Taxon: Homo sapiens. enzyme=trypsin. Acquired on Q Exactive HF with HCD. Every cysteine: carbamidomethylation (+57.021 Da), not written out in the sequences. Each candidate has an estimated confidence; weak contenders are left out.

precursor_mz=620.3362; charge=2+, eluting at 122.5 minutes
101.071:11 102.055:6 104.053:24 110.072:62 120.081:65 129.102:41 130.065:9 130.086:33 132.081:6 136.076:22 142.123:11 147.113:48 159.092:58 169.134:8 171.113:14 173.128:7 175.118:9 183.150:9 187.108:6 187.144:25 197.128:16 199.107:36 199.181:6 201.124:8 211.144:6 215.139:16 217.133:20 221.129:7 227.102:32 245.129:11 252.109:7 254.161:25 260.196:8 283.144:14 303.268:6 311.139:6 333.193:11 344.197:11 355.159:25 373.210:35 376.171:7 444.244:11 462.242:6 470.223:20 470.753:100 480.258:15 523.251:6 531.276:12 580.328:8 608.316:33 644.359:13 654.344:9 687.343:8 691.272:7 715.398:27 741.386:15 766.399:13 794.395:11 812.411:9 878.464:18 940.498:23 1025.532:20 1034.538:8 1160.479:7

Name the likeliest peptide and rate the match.
LTFYALSAPEK (0.99)

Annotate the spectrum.
102.06 (immonium E), 120.08 (immonium F), 129.10 (y1-H2O), 130.09 (y1-NH3), 136.08 (immonium Y), 147.11 (y1), 187.14 (a2), 197.13 (b2-H2O), 215.14 (b2), 344.20 (b3-H2O), 373.21 (y3), 444.24 (y4), 531.28 (y5), 644.36 (y6), 715.40 (y7), 878.46 (y8), 1025.53 (y9)

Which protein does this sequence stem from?
Protein EFR3 homolog B (EFR3B, Q9Y2G0), residues 39 to 49.

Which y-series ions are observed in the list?
y1, y3, y4, y5, y6, y7, y8 and y9.

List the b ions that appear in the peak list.
b2.